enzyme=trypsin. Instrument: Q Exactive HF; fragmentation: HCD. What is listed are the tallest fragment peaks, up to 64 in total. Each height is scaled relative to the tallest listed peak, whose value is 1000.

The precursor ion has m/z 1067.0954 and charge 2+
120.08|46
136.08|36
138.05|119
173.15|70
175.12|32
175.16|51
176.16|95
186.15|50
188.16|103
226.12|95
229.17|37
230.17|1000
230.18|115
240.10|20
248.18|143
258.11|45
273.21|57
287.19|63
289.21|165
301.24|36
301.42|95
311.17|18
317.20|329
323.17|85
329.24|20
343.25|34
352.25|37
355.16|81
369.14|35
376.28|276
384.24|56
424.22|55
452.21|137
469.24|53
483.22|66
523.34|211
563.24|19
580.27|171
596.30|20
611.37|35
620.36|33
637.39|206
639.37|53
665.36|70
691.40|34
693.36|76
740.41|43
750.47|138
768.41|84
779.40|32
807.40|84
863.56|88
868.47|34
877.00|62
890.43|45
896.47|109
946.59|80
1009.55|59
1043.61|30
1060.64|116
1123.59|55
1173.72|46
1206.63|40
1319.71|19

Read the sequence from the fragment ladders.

Taking the precursor at m/z 1067.0954 with its charge of 2+, we get a neutral mass of 2132.176 Da.

The y series goes from the C-terminus, and its starting value is water plus a proton (19.018):
y1 376.28: +357.26 = K(+229.16)
y2 523.34: +147.06 = F
y3 637.39: +114.05 = N
y4 750.47: +113.08 = L/I
y5 863.56: +113.09 = L/I
From the end of the y ladder to the whole peptide (MH+): 1269.62 = residues left unassigned

b series from the N-terminal end, starting value H+ (1.007):
b1 317.20: +316.19 = S with the terminal +229.16
b? 639.37: +322.17 = residues left unassigned
b? 768.41: +129.04 = E
b? 896.47: +128.06 = Q
b? 1009.55: +113.08 = L/I
b? 1123.59: +114.04 = N

The complement of y 863.56 lies 147.04 from b 1123.59: M(+15.99)

Putting the steps together: (+229.16)-S[322.17 Da]EQLNM(+15.99)LLNFK(+229.16). This is not a full sequence. L is written for L/I.

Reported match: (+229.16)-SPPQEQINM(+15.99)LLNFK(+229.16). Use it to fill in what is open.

PPQ accounts for the 322.17 gap (calc. 322.164).
The peptide's calculated mass is 2132.171 Da.

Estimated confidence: 99%
Matched peaks: F immonium 120.08, whole tag 230.17, a1 289.21, b1 317.20, int. PPQ 323.17, int. PQE 355.16, y1 376.28, int. PPQE 452.21, int. PQEQ 483.22, y2 523.34, int. PPQEQ 580.27, int. PQEQI 596.30, a4 611.37, y3-NH3 620.36, y3 637.39, b4 639.37, int. PPQEQI 693.36, a5 740.41, y4 750.47, b5 768.41, y5 863.56, a6 868.47, b6 896.47, y6-CH4SO 946.59, b7 1009.55, y7-CH4SO 1060.64, b8 1123.59, y8-CH4SO 1173.72, b9-CH4SO 1206.63, b10-CH4SO 1319.71